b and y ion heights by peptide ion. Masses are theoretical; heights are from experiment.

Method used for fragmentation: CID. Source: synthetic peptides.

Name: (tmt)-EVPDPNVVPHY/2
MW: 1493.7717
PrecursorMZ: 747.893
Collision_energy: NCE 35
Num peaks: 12
319.1401 70 y2
359.2128 20 b1
416.1928 490 y3
458.2812 80 b2
515.2612 40 y4
657.3562 120 b10 2+
670.3609 839 b4
825.4254 579 y7
881.4566 40 b6
980.5250 130 b7
1037.5051 30 y9
1079.5934 999 b8

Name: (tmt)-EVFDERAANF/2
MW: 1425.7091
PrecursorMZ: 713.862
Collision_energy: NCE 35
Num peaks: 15
280.1292 10 y2
359.2128 200 b1
458.2812 140 b2
503.2638 80 b6 2+
538.7823 20 b7 2+
574.3009 50 b8 2+
578.3045 160 y5
605.3496 110 b3
631.3223 170 b9 2+
707.3471 759 y6
720.3766 999 b4
822.3741 40 y7
849.4192 100 b5
969.4424 80 y8
1068.5109 110 y9

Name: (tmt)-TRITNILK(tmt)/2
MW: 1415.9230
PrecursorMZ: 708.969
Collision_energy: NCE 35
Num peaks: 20
331.2179 90 b1
351.2290 20 b4 2+
358.7470 60 y4 2+
376.2757 999 y1
408.2505 20 b5 2+
464.7925 70 b6 2+
465.8129 10 y6 2+
487.3190 270 b2
489.3598 539 y2
521.3345 150 b7 2+
543.8635 160 y7 2+
600.4031 90 b3
602.4438 290 y3
716.4868 120 y4
815.4937 190 b5
817.5345 230 y5
928.5778 260 b6
930.6185 440 y6
1041.6617 769 b7
1086.7196 60 y7

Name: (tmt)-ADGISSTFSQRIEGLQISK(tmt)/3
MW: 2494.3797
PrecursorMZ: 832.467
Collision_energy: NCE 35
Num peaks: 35
301.2073 40 b1
376.2757 140 y1
416.2343 300 b2
463.3078 210 y2
473.2557 90 b3
576.3918 130 y3
586.3398 120 b4
636.8955 80 y9 2+
673.3718 110 b5
690.3595 140 b11 2+
700.9248 40 y10 2+
704.4504 110 y4
744.4408 50 y11 2+
746.9015 60 b12 2+
760.4039 60 b6
811.4228 949 b13 2+
817.5345 250 y5
861.4515 50 b7
868.4988 70 y13 2+
874.5559 410 y6
896.4756 60 b15 2+
912.0148 170 y14 2+
955.5309 230 y15 2+
960.5048 210 b16 2+
1003.5985 140 y7
1008.5200 90 b8
1012.0729 60 y16 2+
1017.0469 90 b17 2+
1040.5836 999 y17 2+
1060.5629 130 b18 2+
1095.5520 20 b9
1098.0970 150 y18 2+
1116.6826 70 y8
1223.6106 30 b10
1621.8383 10 b13

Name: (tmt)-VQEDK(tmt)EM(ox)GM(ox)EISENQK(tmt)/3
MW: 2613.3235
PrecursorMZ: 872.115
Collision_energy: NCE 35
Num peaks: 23
329.2386 83 b1
376.2757 166 y1
504.3343 83 y2
586.3398 166 b3
594.3373 500 b6 2+
618.3773 333 y3
667.8550 83 b7 2+
701.3668 999 b4
747.4199 166 y4
769.8834 83 b9 2+
778.8604 83 y11 2+
834.4518 999 y5
890.9467 250 b11 2+
934.4627 83 b12 2+
947.5359 333 y6
957.4893 500 y12 2+
998.9840 166 b13 2+
1015.0027 166 y13 2+
1076.5785 166 y7
1079.5240 166 y14 2+
1120.0348 83 b15 2+
1143.5533 166 y15 2+
1187.6672 83 b6

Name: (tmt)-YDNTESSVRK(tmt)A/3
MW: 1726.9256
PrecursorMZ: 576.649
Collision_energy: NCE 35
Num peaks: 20
351.7448 30 y4 2+
393.2336 30 b1
395.2608 40 y5 2+
438.7769 999 y6 2+
447.3128 130 y2
503.2982 10 y7 2+
508.2605 280 b2
553.8220 160 y8 2+
603.4139 70 y3
610.8434 529 y9 2+
622.3034 40 b3
641.3173 60 b9 2+
668.3569 150 y10 2+
702.4824 10 y4
723.3511 80 b4
789.5144 20 y5
852.3937 360 b5
876.5464 20 y6
939.4257 20 b6
1026.4578 30 b7

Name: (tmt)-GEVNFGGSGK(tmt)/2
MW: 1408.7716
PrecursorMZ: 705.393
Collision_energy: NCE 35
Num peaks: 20
287.1917 100 b1
376.2757 250 y1
416.2343 682 b2
433.2972 383 y2
497.7796 17 y8 2+
515.3027 350 b3
520.3292 233 y3
562.3009 67 y9 2+
577.3507 400 y4
629.3456 716 b4
634.3721 999 y5
776.4140 466 b5
781.4406 549 y6
833.4355 266 b6
890.4570 150 b7
895.4835 666 y7
977.4890 150 b8
994.5519 599 y8
1034.5105 183 b9
1123.5945 100 y9

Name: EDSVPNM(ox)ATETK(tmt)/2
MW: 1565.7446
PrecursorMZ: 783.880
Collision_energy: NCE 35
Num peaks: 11
376.2757 40 y1
431.1772 20 b4
477.3234 60 y2
528.2300 10 b5
568.7946 999 y8 2+
606.3660 40 y3
618.3288 50 y9 2+
661.8448 20 y10 2+
707.4137 60 y4
925.4862 20 y6
1136.5819 220 y8

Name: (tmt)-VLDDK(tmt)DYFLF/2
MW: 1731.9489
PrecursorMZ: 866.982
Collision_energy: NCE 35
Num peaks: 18
329.2386 70 b1
442.3227 50 b2
515.3209 30 b5 2+
557.3496 350 b3
572.8344 999 b6 2+
588.8105 40 y7 2+
654.3660 330 b7 2+
672.3766 340 b4
727.9002 939 b8 2+
784.4423 979 b9 2+
1029.6345 10 b5
1061.5869 320 y6
1144.6614 40 b6
1176.6139 320 y7
1291.6407 70 y8
1307.7247 20 b7
1404.7249 130 y9
1454.7932 10 b8

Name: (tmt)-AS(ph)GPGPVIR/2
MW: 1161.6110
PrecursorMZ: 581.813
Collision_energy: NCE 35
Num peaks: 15
175.1190 90 y1
271.1765 30 y5 2+
288.2030 60 y2
301.2073 100 b1
319.7029 20 y6 2+
348.2136 20 y7 2+
468.2057 260 b2
484.3242 100 y4
525.2272 130 b3
638.3984 200 y6
679.3014 80 b5
695.4199 999 y7
862.4183 30 y8
875.4225 140 b7
988.5066 260 b8

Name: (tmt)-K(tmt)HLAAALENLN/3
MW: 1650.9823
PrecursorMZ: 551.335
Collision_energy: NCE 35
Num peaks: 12
246.1448 38 y2
360.1878 26 y3
419.2892 26 b3 2+
454.8077 51 b4 2+
489.2303 26 y4
490.3263 51 b5 2+
525.8448 154 b6 2+
533.2880 13 y10 2+
582.3869 243 b7 2+
646.9082 397 b8 2+
703.9296 999 b9 2+
760.4717 858 b10 2+

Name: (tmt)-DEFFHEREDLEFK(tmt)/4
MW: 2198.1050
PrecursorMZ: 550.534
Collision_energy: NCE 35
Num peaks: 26
262.1757 70 y2 2+
345.1971 50 b1
376.2757 300 y1
440.7525 20 y5 2+
453.2214 50 b5 2+
474.2397 70 b2
477.9192 90 y9 3+
478.8878 999 b9 3+
516.5825 170 b10 3+
523.3442 440 y2
526.9420 20 y10 3+
559.5966 629 b11 3+
575.9648 60 y11 3+
583.3243 30 y7 2+
608.6194 130 b12 3+
618.9790 60 y12 3+
621.3082 110 b3
647.8456 150 y8 2+
652.3867 90 y3
716.3751 200 y9 2+
717.8280 240 b9 2+
765.4708 90 y4
768.3766 110 b4
774.3701 260 b10 2+
789.9093 20 y10 2+
838.8914 420 b11 2+